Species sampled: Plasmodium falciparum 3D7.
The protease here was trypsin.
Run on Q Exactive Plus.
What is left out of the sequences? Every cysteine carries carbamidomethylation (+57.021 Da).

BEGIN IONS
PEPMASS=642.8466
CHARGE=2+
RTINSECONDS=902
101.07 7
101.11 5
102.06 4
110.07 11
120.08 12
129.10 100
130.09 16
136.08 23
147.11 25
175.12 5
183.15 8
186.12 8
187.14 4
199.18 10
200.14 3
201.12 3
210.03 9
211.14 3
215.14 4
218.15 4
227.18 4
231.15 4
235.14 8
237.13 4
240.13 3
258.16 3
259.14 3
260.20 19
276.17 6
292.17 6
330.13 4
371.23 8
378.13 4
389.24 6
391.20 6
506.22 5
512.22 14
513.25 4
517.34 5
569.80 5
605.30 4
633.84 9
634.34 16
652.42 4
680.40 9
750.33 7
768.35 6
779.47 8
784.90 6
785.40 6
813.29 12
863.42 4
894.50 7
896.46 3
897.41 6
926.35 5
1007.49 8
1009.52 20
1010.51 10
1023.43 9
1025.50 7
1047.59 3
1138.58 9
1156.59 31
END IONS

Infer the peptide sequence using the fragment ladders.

Precursor (2+) at m/z 642.8466: neutral mass 1283.679 Da.

The y ions, taken from the C-terminus, build up from water plus a proton (19.018):
y1 147.11: +128.09 = K
y2 260.20: +113.09 = L/I
y3 389.24: +129.04 = E
y4 517.34: +128.10 = K
y5 680.40: +163.06 = Y
y6 779.47: +99.07 = V
y7 894.50: +115.03 = D
y8 1009.52: +115.02 = D
y9 1156.59: +147.07 = F
From the final y ion to the full peptide (MH+): 128.10 = K

b series read N-terminus first; origin at a proton (1.007):
b2 276.17: +275.16 = a gap that may be F + K (this step gives no order)
b3 391.20: +115.03 = D
b4 506.22: +115.02 = D
b5 605.30: +99.08 = V
b6 768.35: +163.05 = Y
b7 896.46: +128.11 = K
b8 1025.50: +129.04 = E
b9 1138.58: +113.08 = L/I
MH+ - H2O - last b ion: 128.10 = K

The sequence assigned to this spectrum is KFDDVYKELK, and its computed mass is 1283.676 Da. These steps cannot tell L from I.

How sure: 99%
Annotated peaks: 101.11 a1 | 102.06 imm(E) | 120.08 imm(F) | 129.10 y1-H2O | 130.09 y1-NH3 | 136.08 imm(Y) | 147.11 y1 | 258.16 b2-H2O | 259.14 b2-NH3 | 260.20 y2 | 276.17 b2 | 292.17 internal YK | 330.13 internal DDV | 371.23 y3-H2O | 378.13 internal FDD | 389.24 y3 | 391.20 b3 | 506.22 b4 | 513.25 b8(2+) | 517.34 y4 | 569.80 b9(2+) | 605.30 b5 | 633.84 precursor-H2O(2+) | 634.34 precursor-NH3(2+) | 680.40 y5 | 768.35 b6 | 779.47 y6 | 894.50 y7 | 896.46 b7 | 1007.49 b8-H2O | 1009.52 y8 | 1025.50 b8 | 1138.58 b9 | 1156.59 y9